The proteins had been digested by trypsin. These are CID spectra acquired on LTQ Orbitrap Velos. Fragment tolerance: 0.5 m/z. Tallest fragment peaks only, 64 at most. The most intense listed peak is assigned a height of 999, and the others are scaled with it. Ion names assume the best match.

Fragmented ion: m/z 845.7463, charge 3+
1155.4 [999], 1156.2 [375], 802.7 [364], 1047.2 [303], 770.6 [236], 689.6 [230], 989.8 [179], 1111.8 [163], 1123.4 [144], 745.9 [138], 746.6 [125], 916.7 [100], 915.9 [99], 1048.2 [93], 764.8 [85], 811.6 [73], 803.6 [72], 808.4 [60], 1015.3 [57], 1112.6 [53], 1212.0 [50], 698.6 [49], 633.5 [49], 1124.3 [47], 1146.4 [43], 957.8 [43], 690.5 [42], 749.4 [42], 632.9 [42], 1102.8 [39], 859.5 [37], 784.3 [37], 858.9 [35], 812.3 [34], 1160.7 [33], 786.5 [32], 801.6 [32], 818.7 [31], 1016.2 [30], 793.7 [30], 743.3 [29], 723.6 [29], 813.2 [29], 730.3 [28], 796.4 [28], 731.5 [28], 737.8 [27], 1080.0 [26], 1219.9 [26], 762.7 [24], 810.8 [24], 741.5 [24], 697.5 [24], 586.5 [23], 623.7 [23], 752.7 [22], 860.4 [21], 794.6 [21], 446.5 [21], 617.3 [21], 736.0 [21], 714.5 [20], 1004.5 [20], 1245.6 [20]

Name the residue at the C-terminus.
Arginine, symbol R.

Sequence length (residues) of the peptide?
Its length is 21 residues.

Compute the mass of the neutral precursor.
2534.217 Da, which is the difference m/z − 1.00728 multiplied by 3.

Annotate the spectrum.
| m/z | ion |
|---|---|
| 632.9 | y10(2+) |
| 689.6 | y11(2+) +I |
| 745.9 | y12(2+) +I |
| 802.7 | y13(2+) +L |
| 915.9 | y15(2+) +NL |
| 989.8 | y16(2+) +M(ox) |
| 1047.2 | y17(2+) +D |
| 1111.8 | y18(2+) +E |
| 1155.4 | y19(2+) +S |
| 770.6 | y19(3+) |
| 764.8 | y19-H2O(3+) or y19-NH3(3+) |

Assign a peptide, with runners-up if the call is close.
1) LLSEDM(ox)NLLIINEETRDDTER | very strong, 99%

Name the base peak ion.
Peak at m/z 1155.4, assigned y19(2+): the last 19 residues (SEDMNLLIINEETRDDTER), charge 2+.

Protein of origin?
Phospholipid-transporting ATPase DRS2 (DRS2, P39524), residues 851 to 871.